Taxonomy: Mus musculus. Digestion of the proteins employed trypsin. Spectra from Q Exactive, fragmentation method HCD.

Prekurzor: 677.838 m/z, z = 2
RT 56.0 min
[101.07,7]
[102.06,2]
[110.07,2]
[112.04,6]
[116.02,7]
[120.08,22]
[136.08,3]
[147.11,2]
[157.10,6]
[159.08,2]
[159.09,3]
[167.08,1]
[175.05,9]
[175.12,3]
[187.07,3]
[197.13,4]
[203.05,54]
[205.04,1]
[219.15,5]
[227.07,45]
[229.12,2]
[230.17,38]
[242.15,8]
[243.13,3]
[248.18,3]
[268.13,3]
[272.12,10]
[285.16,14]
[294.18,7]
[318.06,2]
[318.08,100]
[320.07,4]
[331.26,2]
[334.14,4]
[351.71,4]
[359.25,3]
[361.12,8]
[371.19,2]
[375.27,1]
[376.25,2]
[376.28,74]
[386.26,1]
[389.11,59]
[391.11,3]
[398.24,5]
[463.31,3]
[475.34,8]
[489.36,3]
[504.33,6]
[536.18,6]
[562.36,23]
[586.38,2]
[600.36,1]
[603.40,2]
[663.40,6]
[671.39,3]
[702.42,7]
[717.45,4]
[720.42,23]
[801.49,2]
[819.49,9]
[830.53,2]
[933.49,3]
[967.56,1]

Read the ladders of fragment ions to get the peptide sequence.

A neutral mass of 1353.661 Da follows from the precursor at m/z 677.838 with charge 2+.

From the C-terminus, the y series, with water plus one proton (19.018) as its origin:
y1 376.28: +357.26 = K(+229.16)
y2 562.36: +186.08 = W
y3 663.40: +101.04 = T
y4 720.42: +57.02 = G
y5 819.49: +99.07 = V
Intact peptide (MH+) less the final y ion: 535.18 = a stretch of undetermined residues

Series: b; read from: N-terminus; start: a proton (1.007):
b ion 203.05: +202.04 = tentatively D + S, order unknown
b ion 318.08: +115.03 = D
b ion 389.11: +71.03 = A
b ion 536.18: +147.07 = F

That gives <202.04>DAFVGTWK[TMT6plex]; these steps do not settle the rest.

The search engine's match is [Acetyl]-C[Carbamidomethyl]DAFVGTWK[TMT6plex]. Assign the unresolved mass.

- [Acetyl]-C[Carbamidomethyl]: calculated 202.041, observed 202.04
Its calculated mass is 1353.659 Da, and the precursor gives 1353.661.

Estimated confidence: 0.99
Fragment assignments:
120.08 immonium F
157.10 internal VG
159.08 internal GT
159.09 immonium W
175.05 a1
187.07 internal DA
203.05 b1
230.17 whole tag
318.08 b2
334.14 internal DAF
351.71 y4-H2O^2
359.25 y1-NH3
361.12 a3
376.28 y1
389.11 b3
536.18 b4
562.36 y2
663.40 y3
702.42 y4-H2O
720.42 y4
801.49 y5-H2O
819.49 y5